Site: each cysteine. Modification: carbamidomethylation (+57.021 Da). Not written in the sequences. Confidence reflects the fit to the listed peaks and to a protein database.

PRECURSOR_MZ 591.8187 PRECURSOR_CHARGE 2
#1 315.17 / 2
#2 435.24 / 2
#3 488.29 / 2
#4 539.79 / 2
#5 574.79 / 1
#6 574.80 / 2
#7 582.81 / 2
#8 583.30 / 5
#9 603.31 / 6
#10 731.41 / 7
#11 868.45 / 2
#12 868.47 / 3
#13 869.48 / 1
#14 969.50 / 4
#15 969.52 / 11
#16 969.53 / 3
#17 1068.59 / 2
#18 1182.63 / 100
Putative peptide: NVTHKDEAIR - high
Modifications: none; Molecular formula: C49H83N17O17; Calculated monoisotopic mass: 1181.6153 Da; Explained intensity: 89%; Measured neutral mass: 1181.623 Da; Order not fixed by the main ion series: E7-R10
Assigned peaks:
y4: 488.29
y5 +D: 603.31
y6 +K: 731.41
y7 +H: 868.47
y8 +T: 969.52
y9 +V: 1068.59
b3 +NVT: 315.17
precursor-H2O++: 582.81
precursor-NH3++: 583.30
precursor: 1182.63

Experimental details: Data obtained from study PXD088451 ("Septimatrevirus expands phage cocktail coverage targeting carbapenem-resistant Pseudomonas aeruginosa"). The proteins had been digested by trypsin. The measurements were made on timsTOF HT.